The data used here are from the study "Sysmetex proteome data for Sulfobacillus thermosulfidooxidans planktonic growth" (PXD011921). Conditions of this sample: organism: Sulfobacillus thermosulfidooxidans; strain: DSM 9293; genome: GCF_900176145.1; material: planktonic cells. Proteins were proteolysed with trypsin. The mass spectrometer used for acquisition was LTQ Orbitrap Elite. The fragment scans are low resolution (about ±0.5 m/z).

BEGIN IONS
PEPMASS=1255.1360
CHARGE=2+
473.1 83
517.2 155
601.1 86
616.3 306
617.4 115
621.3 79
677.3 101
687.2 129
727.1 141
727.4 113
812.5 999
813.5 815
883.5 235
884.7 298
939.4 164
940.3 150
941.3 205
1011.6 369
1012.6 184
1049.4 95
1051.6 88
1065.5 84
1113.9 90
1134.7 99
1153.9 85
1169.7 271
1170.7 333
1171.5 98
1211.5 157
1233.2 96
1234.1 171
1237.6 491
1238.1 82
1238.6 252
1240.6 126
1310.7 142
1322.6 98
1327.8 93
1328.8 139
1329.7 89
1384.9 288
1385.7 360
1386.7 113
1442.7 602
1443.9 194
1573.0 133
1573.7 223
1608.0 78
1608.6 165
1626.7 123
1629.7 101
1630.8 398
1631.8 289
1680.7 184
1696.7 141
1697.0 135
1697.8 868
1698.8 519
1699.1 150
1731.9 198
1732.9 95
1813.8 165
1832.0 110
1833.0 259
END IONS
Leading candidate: ADMVFITTGMGGGTGTGAAPVVASIAR selected as M+1
Certainty: good, 90%
Molecular formula: C107H178N30O35S2; Share of listed intensity explained: 26%; Bond coverage: 9 of 26; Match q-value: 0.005; Stretches of unproven order: A1-I6, T7-G11, G13-T14, G15-T16, G17-A18, P20-V21, A23-R27
Annotated peaks:
mz,ion
517.2,y5
616.3,y6 +V
812.5,y8 +PV
883.5,y9 +A
1011.6,y11 +GA
1169.7,y13 +GT
1327.8,y15 +GT
1384.9,y16 +G
1832.0,y21
677.3,b6
1696.7,b19
1310.7,y15-NH3
1608.0,b18-H2O
617.4,y6 iso1
1012.6,y11 iso1